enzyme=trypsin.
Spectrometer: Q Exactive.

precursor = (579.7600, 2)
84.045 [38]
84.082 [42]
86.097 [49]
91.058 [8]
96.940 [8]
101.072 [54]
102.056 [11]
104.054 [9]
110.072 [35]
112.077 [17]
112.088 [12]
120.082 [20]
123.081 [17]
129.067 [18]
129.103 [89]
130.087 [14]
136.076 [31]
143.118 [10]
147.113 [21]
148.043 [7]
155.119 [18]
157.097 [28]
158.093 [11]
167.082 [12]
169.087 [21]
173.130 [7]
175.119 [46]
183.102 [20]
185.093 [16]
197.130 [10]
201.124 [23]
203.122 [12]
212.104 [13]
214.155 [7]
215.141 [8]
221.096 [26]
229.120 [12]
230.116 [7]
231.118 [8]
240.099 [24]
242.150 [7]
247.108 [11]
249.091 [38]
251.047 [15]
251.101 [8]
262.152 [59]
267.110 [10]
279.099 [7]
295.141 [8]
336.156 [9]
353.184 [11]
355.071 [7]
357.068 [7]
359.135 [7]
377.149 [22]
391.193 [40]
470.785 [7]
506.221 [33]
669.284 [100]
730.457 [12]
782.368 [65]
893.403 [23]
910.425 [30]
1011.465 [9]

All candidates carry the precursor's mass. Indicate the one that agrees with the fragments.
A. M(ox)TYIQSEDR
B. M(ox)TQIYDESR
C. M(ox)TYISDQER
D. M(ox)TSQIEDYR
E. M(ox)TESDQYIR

B

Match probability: 99%
Fragment matches: Imm-E-18 84.045 | Imm-L/I 86.097 | Imm-Q 101.072 | Imm-E 102.056 | Imm-M 104.054 | Imm-R-17 112.088 | Imm-Y 136.076 | y1-17 158.093 | y1 175.119 | b2-64 185.093 | internal-TQ-18 212.104 | internal-QI-28 214.155 | a2 221.096 | internal-TQ 230.116 | internal-QI 242.150 | b2 249.091 | internal-YD-28 251.101 | y2 262.152 | internal-YD 279.099 | b3-18 359.135 | b3 377.149 | y3 391.193 | y4 506.221 | y5 669.284 | y6 782.368 | y7-17 893.403 | y7 910.425 | y8 1011.465